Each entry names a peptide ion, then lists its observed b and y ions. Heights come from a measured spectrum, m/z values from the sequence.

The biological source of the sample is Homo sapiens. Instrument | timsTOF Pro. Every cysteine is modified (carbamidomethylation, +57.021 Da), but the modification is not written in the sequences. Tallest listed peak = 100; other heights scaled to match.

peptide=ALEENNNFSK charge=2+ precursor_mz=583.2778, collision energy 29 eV
234.145	8	y2
314.171	3	b3
381.213	9	y3
443.214	3	b4
495.256	11	y4
557.257	1	b5
609.299	11	y5
671.299	1	b6
723.342	23	y6
785.342	5	b7
852.385	39	y7
932.411	3	b8
981.427	100	y8
1019.443	1	b9
1094.511	3	y9

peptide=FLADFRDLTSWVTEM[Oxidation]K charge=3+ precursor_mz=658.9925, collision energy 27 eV
261.160	100	b2
312.157	61	y5++
405.197	36	y6++
447.224	47	b4
448.713	57	y7++
489.756	66	b8++
524.238	27	y4
540.280	39	b9++
623.307	32	y5
676.835	49	b11++
691.343	10	y11++
750.393	18	b6
764.877	58	y12++
776.893	40	b13++
809.386	44	y6
822.390	28	y13++
857.909	55	y14++
896.418	20	y7
914.451	55	y15++
914.932	40	b15++
978.504	21	b8
997.466	22	y8
1079.552	5	b9
1166.584	40	b10

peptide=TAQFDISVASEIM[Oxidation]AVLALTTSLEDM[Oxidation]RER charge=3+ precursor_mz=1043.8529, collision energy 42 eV
448.219	100	b4
563.246	70	b5
607.298	70	y4
933.468	59	b9
1099.046	46	y19++
1134.564	79	y20++

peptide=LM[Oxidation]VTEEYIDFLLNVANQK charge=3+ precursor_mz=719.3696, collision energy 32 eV
360.195	59	b3
389.214	89	y3
460.251	65	y4
461.243	47	b4
523.803	100	y9++
559.320	67	y5
590.285	39	b5
673.363	70	y6
719.328	47	b6
786.447	58	y7
882.391	87	b7
899.531	53	y8
995.475	33	b8
1046.599	47	y9
1110.502	52	b9
1161.626	30	y10
1257.571	31	b10
1274.710	16	y11

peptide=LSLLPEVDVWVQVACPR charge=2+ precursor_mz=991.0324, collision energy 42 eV
314.207	100	b3
427.292	77	b4
730.366	56	y6
752.455	42	b7
966.551	67	b9
1554.773	20	y13

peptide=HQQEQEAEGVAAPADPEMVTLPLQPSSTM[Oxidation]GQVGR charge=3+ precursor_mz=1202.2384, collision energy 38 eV
426.206	100	y8++
604.271	99	b11++
843.946	61	y16++
980.407	90	b8
1035.489	70	y10
1037.428	85	b9
1116.516	67	b21++
1136.497	46	b10
1163.547	54	y11
1164.072	41	y22++
1165.042	35	b22++
1278.571	42	b12
1373.684	59	y13
1561.688	52	b15

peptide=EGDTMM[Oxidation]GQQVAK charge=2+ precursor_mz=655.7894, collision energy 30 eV
317.218	56	y3
445.277	43	y4
534.186	100	b5
630.357	34	y6
681.222	27	b6
738.243	13	b7
777.392	50	y7
908.433	38	y8
994.360	28	b9
1009.481	37	y9
1093.429	43	b10

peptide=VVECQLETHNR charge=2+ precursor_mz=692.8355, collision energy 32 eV
328.187	97	b3
426.221	100	y3
488.217	72	b4
527.268	76	y4
656.311	44	y5
769.395	43	y6
897.454	40	y7
1057.484	58	y8
1186.527	46	y9